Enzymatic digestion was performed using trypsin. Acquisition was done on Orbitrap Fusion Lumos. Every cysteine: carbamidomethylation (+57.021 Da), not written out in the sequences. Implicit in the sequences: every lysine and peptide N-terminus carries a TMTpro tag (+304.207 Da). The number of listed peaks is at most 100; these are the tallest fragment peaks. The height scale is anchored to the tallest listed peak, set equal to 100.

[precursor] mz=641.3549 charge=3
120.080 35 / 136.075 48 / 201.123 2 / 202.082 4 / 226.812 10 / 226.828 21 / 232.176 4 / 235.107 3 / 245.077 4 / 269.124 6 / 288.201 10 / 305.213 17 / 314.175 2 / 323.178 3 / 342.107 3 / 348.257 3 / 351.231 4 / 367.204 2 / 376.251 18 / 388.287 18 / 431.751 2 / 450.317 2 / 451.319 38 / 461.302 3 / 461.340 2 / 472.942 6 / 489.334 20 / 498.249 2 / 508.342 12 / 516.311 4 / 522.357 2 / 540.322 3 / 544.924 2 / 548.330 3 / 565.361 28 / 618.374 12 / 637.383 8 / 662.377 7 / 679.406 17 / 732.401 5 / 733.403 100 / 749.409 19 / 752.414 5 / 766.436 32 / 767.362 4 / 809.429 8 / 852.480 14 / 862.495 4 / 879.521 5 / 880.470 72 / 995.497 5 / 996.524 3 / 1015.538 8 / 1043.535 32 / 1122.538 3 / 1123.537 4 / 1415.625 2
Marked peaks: 451.319 y(1) +K; 565.361 y(2) +N; 679.406 y(3) +N; 766.436 y(4) +S; 879.521 y(5) +I; 376.251 b(1) +A; 489.334 b(2) +I; 618.374 b(3) +E; 733.403 b(4) +N(+0.98); 880.470 b(5) +F; 1043.535 b(6) +Y; 548.330 y(2)-NH3; 662.377 y(3)-NH3; 749.409 y(4)-NH3; 862.495 y(5)-NH3; 431.751 y(5)-NH3^2; 348.257 a(1); 461.340 a(2); 852.480 a(5); 1015.538 a(6); 201.123 int IS; 202.082 int SN; 245.077 int EN(+0.98); 120.080 F immonium; 136.075 Y immonium; 305.213 tag ion
Peptide candidates:
  AIEN(+0.98)FYISNNK (near certain)
Monoisotopic mass: 1921.0442 Da; Share of listed intensity explained: 77%; Bond coverage: 10 of 10; Observed mass: 1921.043 Da; Residues the ladder does not order: none